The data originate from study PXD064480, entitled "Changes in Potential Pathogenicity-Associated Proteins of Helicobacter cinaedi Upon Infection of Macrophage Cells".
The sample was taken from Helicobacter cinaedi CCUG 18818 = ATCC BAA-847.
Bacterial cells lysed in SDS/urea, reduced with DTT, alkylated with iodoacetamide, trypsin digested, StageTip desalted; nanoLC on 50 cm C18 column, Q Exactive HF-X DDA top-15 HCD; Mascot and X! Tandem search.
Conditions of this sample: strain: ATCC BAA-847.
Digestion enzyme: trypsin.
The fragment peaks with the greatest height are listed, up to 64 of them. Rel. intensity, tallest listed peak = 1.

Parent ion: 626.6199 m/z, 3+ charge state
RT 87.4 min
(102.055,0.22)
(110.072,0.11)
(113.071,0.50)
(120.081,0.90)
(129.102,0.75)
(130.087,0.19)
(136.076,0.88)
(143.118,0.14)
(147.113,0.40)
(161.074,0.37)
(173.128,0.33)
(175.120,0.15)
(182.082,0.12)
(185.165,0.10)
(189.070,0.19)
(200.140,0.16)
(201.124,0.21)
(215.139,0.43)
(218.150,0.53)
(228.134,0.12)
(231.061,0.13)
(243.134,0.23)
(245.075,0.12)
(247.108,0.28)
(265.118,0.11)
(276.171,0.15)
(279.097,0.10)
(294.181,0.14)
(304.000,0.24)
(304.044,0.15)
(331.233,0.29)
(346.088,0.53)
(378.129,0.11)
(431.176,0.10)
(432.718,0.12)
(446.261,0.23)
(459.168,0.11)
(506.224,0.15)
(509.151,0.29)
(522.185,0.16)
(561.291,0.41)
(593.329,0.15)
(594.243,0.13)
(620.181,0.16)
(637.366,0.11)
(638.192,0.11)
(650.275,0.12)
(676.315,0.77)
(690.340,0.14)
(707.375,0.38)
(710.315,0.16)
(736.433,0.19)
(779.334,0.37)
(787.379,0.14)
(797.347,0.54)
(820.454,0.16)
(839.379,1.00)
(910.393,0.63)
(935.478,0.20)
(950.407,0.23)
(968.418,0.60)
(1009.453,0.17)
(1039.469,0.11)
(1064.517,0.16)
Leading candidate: FKDDFGSIEYDN[+0.9840]DIAK [confident]
Molecular formula: C84H120N18O31 | Theoretical neutral mass: 1876.8367 Da | Intensity explained: 63% | Backbone bonds with an ion: 12 of 15 | Measured neutral mass: 1876.838 Da
Labelled peaks:
y1 +K: 147.113
y2 +A: 218.150
y3 +I: 331.233
y4 +D: 446.261
y5 +N[+0.9840]: 561.291
y6 +D: 676.315
y7 +Y: 839.379
y8 +E: 968.418
b2 +FK: 276.171
b4 +DD: 506.224
b6 +FG: 710.315
b7 +S: 797.347
b9 +IE: 1039.469
y1-H2O: 129.102
y1-NH3: 130.087
y2-H2O: 200.140
y2-NH3: 201.124
y8-H2O: 950.407
b7-H2O: 779.334
b11-H2O²⁺: 650.275
internal-IE-CO: 215.139
internal-DD: 231.061
internal-IE: 243.134
internal-YD: 279.097
internal-DN[+0.9840]D: 346.088
internal-DDF: 378.129
internal-YDN[+0.9840]D: 509.151
Imm-E: 102.055
Imm-F: 120.081
Imm-Y: 136.076